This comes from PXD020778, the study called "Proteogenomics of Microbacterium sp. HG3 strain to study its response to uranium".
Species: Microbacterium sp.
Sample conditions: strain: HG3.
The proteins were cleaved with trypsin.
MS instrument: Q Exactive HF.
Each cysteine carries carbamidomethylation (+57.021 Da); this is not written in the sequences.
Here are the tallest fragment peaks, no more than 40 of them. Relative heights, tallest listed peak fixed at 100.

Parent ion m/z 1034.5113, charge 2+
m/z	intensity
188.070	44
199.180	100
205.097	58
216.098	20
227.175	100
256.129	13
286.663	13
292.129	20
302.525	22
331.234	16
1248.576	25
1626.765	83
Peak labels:
a2 199.180
y1 205.097
int(SQ) 216.098
b2 227.175
int(PSA) 256.129
y2 292.129
y14 1626.765
Likeliest peptide: LLSQPSASSWFKEEVSSW
Confidence: low